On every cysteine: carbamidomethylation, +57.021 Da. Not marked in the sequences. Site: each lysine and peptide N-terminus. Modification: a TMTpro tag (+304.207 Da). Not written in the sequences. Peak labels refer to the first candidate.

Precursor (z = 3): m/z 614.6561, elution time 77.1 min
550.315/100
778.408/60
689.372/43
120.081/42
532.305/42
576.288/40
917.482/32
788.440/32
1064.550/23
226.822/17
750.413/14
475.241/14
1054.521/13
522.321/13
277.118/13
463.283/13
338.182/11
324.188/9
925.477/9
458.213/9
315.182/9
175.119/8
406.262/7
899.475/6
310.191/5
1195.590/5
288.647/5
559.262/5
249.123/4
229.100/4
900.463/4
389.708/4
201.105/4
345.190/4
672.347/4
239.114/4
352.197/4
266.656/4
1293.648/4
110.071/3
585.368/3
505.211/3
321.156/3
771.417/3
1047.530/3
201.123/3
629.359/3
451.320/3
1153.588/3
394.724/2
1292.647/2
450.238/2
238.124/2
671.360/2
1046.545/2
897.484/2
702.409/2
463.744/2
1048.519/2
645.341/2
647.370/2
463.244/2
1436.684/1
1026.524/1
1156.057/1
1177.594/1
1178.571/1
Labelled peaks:
110.071: immonium H
120.081: immonium F
175.119: y1
201.105: internal PM-CO
229.100: internal PM
238.124: y3^2
239.114: internal TH
249.123: internal FE-CO
277.118: internal FE
288.647: y4^2
321.156: y2-NH3
338.182: y2
345.190: y5^2
352.197: internal LTH
394.724: y6^2
406.262: b1
450.238: y7-H2O^2
458.213: y3-NH3
463.283: b2
475.241: y3
505.211: internal PMFE
522.321: a3
532.305: b3-H2O
550.315: b3
559.262: y4-NH3
576.288: y4
629.359: b4-H2O
647.370: b4
671.360: y5-H2O
672.347: y5-NH3
689.372: y5
750.413: a5
771.417: y6-NH3
778.408: b5
788.440: y6
897.484: a6
899.475: y7-H2O
900.463: y7-NH3
917.482: y7
925.477: b6
1026.524: a7
1046.545: y8-H2O
1047.530: y8-NH3
1054.521: b7
1064.550: y8
1153.588: b8
1178.571: y9-NH3
1195.590: y9
1292.647: y10
1293.648: y10 M+1
Match: TGSPMFEVLTHYR
Probability correct: 0.99
Precursor error: -0.1 ppm | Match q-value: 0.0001 | Protein: Capsular polysaccharide synthesis enzyme Cap5G (capG, Q6MME0) | Residues: 168-180 | Observed mass: 1840.946 Da | Order not fixed by the main ion series: none

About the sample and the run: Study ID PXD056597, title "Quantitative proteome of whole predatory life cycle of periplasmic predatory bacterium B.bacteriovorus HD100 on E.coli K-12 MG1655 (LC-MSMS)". The origin of the sample is Bdellovibrio bacteriovorus HD100. The sample: strain: HD100 and K-12 MG1655; material: cell pellet; genotype: wild type; medium: Ca/HEPES buffer. The proteins were cleaved with trypsin. MS/MS acquired on Orbitrap Fusion Lumos.